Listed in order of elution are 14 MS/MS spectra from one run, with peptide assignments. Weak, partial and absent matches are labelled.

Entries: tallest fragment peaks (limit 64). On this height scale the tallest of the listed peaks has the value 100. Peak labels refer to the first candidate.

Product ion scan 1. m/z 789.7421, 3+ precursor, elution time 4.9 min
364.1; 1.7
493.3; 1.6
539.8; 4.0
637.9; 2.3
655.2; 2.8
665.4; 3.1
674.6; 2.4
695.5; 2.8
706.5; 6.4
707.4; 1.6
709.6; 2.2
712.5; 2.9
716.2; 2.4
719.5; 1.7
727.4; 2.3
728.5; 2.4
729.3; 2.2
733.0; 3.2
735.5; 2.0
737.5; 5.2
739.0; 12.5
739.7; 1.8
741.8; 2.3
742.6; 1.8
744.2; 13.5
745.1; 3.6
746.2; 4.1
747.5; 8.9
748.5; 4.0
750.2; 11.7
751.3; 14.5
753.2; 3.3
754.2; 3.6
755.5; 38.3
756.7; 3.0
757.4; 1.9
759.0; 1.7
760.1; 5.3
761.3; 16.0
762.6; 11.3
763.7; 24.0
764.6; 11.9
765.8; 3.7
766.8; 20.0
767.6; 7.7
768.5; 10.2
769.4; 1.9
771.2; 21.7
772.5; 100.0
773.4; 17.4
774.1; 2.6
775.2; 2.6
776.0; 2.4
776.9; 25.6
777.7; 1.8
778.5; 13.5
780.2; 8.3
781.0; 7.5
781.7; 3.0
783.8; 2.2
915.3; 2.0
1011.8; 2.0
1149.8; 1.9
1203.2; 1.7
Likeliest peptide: unknown

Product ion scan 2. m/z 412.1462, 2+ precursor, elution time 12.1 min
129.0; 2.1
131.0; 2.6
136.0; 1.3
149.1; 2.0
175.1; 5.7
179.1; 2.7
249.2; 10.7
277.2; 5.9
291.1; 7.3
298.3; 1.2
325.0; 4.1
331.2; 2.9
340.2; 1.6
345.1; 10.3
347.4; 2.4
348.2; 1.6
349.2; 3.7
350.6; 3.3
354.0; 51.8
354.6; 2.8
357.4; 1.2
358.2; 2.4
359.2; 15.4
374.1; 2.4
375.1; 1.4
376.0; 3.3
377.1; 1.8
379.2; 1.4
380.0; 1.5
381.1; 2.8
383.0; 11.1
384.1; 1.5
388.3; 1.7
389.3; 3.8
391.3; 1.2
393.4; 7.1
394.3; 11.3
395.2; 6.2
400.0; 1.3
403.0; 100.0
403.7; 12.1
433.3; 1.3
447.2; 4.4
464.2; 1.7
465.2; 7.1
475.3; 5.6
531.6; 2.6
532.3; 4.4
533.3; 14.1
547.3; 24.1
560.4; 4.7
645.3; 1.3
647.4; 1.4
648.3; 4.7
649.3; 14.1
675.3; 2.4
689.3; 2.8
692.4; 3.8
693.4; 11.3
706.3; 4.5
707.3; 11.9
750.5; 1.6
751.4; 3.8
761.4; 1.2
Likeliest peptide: no reliable match

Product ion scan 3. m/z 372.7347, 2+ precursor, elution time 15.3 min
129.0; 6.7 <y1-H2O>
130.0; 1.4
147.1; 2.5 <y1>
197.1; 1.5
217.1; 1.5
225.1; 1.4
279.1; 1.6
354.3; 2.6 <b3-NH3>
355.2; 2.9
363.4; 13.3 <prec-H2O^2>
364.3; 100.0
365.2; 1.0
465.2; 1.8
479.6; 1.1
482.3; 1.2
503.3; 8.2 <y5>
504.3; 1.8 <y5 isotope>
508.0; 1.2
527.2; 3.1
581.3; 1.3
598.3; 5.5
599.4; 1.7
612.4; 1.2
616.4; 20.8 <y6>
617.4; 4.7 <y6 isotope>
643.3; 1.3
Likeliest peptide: KLEAGVK
Assignment confidence: likely, 75%

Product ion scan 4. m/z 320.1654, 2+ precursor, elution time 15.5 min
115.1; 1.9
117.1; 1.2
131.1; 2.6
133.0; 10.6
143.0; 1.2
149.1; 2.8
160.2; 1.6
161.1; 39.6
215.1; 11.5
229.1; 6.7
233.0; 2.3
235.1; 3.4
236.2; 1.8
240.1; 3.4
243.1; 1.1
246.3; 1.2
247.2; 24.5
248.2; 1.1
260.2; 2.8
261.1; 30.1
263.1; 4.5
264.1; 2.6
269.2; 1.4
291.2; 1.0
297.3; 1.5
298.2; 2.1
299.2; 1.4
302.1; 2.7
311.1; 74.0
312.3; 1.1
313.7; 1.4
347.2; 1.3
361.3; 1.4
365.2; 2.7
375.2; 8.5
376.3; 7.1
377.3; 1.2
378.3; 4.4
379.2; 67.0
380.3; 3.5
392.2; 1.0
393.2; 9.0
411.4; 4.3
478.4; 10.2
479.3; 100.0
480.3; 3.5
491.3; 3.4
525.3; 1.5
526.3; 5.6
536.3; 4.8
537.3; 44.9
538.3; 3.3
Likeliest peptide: no peptide assigned

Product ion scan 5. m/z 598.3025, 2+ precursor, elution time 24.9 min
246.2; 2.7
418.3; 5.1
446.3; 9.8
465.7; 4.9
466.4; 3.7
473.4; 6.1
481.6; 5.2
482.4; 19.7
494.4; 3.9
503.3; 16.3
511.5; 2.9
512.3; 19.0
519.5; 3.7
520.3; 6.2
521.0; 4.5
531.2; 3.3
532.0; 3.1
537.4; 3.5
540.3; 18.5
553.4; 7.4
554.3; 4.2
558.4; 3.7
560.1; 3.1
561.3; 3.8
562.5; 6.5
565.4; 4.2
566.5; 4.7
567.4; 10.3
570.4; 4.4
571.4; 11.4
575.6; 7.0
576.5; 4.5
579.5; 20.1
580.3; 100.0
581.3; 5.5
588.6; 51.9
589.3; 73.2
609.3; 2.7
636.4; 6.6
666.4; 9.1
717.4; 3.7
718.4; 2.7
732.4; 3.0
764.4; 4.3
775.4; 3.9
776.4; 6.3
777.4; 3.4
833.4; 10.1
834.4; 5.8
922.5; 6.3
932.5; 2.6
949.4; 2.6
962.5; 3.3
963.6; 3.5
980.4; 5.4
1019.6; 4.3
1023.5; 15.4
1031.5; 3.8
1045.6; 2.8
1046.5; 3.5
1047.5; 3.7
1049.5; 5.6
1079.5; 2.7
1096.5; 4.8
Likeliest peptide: not identified

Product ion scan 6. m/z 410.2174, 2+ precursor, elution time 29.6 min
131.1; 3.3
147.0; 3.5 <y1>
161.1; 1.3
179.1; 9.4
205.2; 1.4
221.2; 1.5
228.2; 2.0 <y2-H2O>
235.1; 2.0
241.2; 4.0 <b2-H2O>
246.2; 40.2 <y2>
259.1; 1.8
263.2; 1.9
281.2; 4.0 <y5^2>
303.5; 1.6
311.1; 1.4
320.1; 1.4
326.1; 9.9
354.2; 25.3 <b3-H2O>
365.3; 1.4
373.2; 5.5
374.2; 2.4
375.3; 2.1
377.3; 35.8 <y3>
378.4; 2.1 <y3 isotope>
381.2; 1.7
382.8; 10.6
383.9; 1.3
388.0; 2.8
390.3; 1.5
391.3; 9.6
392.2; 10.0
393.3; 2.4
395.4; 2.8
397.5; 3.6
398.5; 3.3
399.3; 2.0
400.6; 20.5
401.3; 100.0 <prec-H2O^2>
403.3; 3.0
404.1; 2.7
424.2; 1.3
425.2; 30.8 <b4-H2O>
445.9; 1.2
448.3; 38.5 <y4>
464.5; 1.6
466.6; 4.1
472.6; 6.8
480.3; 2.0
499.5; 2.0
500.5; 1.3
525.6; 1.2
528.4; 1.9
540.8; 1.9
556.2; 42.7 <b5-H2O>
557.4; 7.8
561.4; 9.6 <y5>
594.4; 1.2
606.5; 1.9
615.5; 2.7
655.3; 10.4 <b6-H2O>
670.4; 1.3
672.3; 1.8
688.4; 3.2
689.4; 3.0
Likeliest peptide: EEIAMVK
Assignment confidence: very likely, 90%

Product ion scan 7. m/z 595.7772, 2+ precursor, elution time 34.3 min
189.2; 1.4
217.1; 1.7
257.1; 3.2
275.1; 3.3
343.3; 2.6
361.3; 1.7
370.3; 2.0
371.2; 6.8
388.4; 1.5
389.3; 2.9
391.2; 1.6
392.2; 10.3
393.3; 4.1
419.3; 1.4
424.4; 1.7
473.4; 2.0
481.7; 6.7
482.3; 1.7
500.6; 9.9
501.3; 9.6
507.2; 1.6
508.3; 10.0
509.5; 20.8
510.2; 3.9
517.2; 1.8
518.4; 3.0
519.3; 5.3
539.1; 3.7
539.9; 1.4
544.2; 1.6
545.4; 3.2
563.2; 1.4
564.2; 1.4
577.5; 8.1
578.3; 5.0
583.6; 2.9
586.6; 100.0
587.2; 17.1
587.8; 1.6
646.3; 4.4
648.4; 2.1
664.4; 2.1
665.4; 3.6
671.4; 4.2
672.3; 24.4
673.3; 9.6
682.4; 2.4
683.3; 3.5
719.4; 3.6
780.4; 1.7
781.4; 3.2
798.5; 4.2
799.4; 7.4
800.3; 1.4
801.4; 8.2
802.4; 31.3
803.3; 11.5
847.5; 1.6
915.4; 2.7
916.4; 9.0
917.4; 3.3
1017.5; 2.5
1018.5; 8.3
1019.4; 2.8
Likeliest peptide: unassigned

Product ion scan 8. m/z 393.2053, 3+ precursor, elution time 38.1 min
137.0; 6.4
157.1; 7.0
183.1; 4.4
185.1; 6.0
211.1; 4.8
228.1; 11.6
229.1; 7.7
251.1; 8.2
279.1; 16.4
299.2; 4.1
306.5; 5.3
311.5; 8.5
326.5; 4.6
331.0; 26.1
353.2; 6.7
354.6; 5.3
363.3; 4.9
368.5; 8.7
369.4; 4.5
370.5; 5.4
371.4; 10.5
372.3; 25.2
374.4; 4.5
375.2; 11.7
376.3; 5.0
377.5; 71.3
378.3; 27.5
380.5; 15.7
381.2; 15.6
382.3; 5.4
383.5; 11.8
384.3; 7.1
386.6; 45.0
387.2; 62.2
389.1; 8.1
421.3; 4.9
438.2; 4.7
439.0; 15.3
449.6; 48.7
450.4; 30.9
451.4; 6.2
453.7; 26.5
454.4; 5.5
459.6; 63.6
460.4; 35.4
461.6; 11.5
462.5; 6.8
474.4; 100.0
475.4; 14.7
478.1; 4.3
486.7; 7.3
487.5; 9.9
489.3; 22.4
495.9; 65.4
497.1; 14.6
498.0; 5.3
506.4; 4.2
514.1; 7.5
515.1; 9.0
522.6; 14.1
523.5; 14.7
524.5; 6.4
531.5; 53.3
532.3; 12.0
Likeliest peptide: unknown

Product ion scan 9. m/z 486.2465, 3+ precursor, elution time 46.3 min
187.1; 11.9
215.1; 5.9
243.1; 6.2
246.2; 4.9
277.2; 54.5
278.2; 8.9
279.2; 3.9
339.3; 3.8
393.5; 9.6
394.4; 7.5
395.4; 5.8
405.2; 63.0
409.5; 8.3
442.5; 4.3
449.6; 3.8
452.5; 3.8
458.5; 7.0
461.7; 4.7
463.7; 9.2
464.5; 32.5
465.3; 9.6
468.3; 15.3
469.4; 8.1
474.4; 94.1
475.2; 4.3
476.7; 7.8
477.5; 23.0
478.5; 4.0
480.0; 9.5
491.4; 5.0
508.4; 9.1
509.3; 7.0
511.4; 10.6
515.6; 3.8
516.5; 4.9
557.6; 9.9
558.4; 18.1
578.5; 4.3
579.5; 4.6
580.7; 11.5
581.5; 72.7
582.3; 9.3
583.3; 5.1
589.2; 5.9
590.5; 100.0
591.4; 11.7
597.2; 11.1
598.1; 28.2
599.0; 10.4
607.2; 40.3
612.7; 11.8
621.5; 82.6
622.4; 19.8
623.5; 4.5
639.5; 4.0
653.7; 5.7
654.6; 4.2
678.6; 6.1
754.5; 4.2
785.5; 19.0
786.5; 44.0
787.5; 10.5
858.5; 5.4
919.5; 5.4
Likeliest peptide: unidentified

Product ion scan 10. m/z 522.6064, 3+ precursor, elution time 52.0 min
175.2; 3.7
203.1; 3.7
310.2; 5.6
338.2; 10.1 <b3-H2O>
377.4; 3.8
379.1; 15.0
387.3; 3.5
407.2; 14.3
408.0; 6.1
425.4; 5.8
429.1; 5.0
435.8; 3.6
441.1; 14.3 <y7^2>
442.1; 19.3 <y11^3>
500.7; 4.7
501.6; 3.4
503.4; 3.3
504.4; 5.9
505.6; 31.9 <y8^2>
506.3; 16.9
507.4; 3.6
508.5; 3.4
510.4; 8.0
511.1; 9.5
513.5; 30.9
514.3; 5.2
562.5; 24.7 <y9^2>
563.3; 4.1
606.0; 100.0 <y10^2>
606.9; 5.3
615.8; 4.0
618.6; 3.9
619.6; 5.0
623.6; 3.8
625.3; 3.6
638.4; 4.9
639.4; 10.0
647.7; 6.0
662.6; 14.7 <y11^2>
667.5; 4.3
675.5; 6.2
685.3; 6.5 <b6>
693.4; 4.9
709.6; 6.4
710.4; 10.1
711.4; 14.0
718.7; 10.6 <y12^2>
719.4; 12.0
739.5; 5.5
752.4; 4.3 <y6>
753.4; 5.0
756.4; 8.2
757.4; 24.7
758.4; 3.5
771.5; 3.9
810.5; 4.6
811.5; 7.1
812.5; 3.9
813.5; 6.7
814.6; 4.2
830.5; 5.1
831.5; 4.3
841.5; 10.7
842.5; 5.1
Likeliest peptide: ELISLEEEHPELK
Assignment confidence: near certain, 99%

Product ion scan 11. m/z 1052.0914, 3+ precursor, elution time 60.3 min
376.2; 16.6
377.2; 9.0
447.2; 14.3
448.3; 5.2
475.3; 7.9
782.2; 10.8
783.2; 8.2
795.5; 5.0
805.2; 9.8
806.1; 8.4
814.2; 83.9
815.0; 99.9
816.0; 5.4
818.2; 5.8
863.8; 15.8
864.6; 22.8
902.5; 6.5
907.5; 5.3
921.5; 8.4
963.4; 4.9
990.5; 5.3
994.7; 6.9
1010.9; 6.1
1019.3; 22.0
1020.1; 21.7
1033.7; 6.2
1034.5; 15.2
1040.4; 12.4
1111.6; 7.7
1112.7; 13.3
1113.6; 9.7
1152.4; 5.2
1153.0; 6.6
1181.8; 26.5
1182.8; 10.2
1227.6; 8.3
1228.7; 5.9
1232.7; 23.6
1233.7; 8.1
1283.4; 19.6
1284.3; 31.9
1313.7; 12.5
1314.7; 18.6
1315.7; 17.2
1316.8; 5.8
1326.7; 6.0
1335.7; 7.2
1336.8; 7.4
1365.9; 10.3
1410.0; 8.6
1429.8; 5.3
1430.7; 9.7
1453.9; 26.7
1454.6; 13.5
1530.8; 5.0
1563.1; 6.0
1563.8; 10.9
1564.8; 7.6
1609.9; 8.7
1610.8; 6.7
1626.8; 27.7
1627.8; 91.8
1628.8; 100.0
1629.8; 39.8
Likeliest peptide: unassigned

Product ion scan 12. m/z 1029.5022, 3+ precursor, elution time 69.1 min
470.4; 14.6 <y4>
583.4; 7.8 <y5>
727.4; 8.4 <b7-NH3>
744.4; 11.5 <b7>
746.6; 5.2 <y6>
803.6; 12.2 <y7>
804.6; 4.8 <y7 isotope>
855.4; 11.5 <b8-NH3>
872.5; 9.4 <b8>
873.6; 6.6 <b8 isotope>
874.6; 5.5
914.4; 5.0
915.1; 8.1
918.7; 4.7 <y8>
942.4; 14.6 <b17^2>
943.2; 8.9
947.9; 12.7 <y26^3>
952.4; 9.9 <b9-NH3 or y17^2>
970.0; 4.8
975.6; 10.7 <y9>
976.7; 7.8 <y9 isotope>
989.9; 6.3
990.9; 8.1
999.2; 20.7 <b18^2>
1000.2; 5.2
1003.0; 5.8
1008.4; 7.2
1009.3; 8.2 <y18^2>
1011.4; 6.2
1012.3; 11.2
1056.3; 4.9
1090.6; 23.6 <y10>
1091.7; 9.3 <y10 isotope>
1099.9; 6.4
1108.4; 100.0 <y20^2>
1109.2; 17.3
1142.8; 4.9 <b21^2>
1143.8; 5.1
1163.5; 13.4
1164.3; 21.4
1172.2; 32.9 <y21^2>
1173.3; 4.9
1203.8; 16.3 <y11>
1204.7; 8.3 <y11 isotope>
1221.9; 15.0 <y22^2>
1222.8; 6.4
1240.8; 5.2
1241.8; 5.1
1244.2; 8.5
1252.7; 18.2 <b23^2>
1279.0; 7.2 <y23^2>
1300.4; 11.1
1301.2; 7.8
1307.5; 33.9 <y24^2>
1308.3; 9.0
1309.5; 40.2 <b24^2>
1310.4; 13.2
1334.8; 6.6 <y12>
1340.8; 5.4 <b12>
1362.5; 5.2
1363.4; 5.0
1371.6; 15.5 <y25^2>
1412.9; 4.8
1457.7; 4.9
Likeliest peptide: DMVQGNVQPTNRPSDLMIDGDGYLPVVR
Assignment confidence: near certain, 99%

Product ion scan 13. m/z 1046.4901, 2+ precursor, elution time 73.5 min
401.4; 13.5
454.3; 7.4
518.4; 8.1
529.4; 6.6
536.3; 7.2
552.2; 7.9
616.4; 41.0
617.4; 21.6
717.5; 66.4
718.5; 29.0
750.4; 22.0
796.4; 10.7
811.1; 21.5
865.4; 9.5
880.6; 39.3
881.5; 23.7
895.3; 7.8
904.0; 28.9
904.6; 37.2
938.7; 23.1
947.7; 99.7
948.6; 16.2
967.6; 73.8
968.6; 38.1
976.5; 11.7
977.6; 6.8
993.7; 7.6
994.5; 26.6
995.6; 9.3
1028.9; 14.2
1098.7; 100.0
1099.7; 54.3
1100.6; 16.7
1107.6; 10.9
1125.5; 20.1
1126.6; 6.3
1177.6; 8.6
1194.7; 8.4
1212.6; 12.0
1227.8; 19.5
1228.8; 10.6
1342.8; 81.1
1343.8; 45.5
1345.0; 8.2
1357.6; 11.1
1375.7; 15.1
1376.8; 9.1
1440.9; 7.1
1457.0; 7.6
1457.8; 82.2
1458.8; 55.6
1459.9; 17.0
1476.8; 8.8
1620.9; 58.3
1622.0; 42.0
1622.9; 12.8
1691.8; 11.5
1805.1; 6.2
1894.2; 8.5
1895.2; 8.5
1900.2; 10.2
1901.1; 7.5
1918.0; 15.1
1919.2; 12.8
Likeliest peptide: no reliable match

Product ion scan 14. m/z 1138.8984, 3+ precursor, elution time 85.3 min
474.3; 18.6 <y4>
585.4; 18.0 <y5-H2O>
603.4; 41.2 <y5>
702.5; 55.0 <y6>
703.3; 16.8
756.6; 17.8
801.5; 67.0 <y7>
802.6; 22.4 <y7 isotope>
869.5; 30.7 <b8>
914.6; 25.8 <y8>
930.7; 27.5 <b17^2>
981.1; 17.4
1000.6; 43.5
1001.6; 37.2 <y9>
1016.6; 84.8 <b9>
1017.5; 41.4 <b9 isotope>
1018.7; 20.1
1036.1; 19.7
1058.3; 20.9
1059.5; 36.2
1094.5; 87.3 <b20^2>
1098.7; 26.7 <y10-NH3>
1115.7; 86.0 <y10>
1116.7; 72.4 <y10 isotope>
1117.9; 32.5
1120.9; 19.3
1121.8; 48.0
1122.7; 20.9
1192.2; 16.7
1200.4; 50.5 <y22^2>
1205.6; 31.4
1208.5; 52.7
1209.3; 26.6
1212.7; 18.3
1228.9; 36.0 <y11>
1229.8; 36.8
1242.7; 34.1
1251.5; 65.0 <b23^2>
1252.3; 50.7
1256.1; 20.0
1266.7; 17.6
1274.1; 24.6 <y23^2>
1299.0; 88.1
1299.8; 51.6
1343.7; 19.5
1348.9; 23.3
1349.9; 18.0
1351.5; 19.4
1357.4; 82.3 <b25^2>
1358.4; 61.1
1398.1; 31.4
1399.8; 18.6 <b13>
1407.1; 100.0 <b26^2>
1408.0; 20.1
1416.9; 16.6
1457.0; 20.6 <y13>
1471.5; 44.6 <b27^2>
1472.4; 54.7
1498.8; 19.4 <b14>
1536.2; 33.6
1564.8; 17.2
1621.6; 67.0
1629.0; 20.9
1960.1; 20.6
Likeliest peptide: LPEGIEMVM[Oxidation]PGDNVTMEVDLINSIVVEEGLR
Assignment confidence: toss-up, 60%
Alternatives: LPEGIEMVMPGDNVTM[Oxidation]EVDLINSIVVEEGLR, long shot, 25%
The site of the modification is ambiguous.

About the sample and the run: The biological material was derived from Clostridioides difficile 630. Recorded for this sample: strain: 630Δerm; material: cells; extract: cytosolic protein fraction; medium: brain heart infusion (BHI) complex medium; time: late exponential phase; internal standard: 15N-labelled cells grown on 15N-CDCM. Peptides were generated by digestion with trypsin. Fragmentation by CID; spectra measured on LTQ Orbitrap Velos. Fragment masses are of low resolution, good to about 0.5 m/z.